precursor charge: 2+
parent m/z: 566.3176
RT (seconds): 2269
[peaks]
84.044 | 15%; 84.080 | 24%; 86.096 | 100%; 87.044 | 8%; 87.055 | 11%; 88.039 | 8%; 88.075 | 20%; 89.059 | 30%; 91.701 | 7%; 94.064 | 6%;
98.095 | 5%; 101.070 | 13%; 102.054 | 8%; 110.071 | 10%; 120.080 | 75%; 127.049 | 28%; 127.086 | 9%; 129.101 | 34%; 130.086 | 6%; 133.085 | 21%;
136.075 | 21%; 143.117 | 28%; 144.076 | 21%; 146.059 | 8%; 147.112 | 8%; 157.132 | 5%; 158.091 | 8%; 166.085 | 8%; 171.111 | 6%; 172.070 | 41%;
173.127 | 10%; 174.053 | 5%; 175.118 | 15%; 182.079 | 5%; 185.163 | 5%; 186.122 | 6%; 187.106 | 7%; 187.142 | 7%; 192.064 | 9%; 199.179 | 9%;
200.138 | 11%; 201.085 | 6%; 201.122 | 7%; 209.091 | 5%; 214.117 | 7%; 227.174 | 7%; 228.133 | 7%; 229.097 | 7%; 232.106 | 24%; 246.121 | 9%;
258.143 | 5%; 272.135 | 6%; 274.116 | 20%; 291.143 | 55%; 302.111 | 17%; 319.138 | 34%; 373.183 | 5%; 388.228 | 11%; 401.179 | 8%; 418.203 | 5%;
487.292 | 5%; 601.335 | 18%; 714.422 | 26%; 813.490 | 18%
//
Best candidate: [Carbamidomethyl]-NFVINVVNR
ID confidence: medium
Lower-ranked matches: none found
Fragment ions: 175.12 [y1]; 388.23 [y3]; 487.29 [y4]; 601.34 [y5]; 714.42 [y6]; 813.49 [y7]; 172.07 [b1]; 319.14 [b2]; 418.20 [b3]; 158.09 [y1-NH3]; 272.14 [y2-NH3]; 302.11 [b2-NH3]; 401.18 [b3-NH3]; 144.08 [a1]; 291.14 [a2]; 186.12 [NV-CO internal]; 200.14 [IN-CO internal]; 214.12 [NV internal]; 228.13 [IN internal]; 86.10 [imm(L/I)]; 87.06 [imm(N)]; 120.08 [imm(F)]

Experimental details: Cleavage enzyme: trypsin. Which fragmentation method? HCD.